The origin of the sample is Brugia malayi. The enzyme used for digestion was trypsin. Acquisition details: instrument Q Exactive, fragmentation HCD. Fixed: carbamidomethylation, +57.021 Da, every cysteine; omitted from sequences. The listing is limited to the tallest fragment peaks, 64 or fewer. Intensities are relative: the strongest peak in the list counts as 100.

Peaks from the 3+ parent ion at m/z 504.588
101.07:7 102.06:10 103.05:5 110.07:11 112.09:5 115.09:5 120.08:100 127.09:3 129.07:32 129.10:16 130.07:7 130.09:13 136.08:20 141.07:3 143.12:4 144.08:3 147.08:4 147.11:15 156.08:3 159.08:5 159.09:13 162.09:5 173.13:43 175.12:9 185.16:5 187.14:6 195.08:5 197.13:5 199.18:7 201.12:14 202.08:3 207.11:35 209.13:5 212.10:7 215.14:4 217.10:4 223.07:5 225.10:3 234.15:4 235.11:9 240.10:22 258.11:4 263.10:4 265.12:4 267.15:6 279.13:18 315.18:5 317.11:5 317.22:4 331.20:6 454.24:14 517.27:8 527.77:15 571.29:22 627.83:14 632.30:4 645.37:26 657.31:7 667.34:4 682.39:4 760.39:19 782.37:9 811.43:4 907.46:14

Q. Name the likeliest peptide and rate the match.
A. EQLSFFDGTRPSK
Chance of being right: 99%
Other possibilities: n/a

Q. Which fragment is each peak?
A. 147.11 [y1]; 234.15 [y2]; 331.20 [y3]; 645.37 [y6]; 760.39 [y7]; 907.46 [y8]; 454.24 [y8++]; 527.77 [y9++]; 571.29 [y10++]; 627.83 [y11++]; 258.11 [b2]; 129.10 [y1-H2O]; 130.09 [y1-NH3]; 240.10 [b2-H2O]; 102.06 [a1]; 141.07 [internal GT-H2O]; 159.08 [internal GT]; 173.13 [internal LS-CO]; 201.12 [internal LS]; 207.11 [internal SF-CO]; 217.10 [internal SF-H2O]; 235.11 [internal SF]; 263.10 [internal FD]; 315.18 [internal GTR]; 101.07 [Imm-Q]; 112.09 [Imm-R-NH3]; 120.08 [Imm-F]

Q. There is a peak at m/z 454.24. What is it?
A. m/z 454.24 is identified as y8++, representing the last 8 residues (FDGTRPSK), charge 2+.

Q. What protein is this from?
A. BMA-TAG-131 (Bma-tag-131, A0A0H5S9P0), residues 148 to 160 (other genes whose proteins hold it: 1).

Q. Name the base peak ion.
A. m/z 120.08 = Imm-F; the immonium ion of phenylalanine.